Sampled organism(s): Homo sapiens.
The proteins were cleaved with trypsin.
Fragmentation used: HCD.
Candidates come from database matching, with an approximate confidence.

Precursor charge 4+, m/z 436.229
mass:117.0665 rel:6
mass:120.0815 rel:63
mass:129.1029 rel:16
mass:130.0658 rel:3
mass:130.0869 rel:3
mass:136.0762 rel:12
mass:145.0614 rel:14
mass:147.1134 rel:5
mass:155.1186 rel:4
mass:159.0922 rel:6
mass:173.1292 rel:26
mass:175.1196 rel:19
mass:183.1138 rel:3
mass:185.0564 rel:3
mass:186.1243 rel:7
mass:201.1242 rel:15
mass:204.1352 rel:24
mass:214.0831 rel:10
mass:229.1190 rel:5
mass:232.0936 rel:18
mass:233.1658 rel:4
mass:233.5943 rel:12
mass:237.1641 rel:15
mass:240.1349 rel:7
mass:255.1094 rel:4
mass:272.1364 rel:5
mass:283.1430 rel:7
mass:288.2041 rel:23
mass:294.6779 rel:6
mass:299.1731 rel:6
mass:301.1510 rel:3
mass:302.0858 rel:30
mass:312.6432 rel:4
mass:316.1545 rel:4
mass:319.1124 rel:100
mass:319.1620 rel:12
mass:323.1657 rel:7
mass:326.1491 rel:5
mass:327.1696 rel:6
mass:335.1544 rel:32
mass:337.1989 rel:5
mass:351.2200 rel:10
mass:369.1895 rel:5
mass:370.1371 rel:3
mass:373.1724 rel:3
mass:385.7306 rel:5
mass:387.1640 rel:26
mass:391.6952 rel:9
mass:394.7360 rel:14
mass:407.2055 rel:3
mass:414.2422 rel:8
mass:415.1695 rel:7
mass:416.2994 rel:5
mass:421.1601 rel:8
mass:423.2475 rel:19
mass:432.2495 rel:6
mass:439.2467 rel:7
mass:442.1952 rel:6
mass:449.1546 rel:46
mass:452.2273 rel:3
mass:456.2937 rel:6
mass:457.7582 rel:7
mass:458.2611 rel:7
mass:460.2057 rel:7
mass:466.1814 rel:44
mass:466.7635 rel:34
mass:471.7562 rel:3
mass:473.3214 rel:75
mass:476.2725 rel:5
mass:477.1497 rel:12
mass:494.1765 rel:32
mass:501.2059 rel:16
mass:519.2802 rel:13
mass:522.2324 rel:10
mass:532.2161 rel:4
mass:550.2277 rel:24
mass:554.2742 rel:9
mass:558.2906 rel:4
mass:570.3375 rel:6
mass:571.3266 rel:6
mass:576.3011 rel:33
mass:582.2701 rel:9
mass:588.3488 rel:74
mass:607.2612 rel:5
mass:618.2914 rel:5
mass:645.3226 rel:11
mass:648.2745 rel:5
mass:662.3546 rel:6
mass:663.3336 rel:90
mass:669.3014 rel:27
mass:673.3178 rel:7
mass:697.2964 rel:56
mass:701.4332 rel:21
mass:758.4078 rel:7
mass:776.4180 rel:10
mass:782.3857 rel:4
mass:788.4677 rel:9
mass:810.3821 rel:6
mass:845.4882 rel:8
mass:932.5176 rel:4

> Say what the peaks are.
y1 +R	175.12
y2 +L	288.20
y3 +K	416.30
y4 +G	473.32
y4 2+	237.16
y5 +D	588.35
y5 2+	294.68
y6 +L	701.43
y6 2+	351.22
y7 +S	788.47
y7 2+	394.74
y8 +G	845.49
y8 2+	423.25
y9 +S	932.52
y9 2+	466.76
b3 +DDR	387.16
b4 +Y	550.23
b5 +F	697.30
b6 +L	810.38
y4-NH3	456.29
y5-H2O	570.34
y5-NH3	571.33
y7-H2O 2+	385.73
y8-H2O 2+	414.24
y9-H2O 2+	457.76
b3-NH3	370.14
b4-H2O	532.22
a4	522.23
a5	669.30
a6	782.39
int SGS-H2O	214.08
int SGS	232.09
int DGK	301.15
int GSLD	373.17
int DRYF	582.27
Imm-F	120.08
Imm-Y	136.08
y9-H2O 2+ isotope	458.26

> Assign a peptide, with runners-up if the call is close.
DDRYFLSGSLDGKLR [0.98]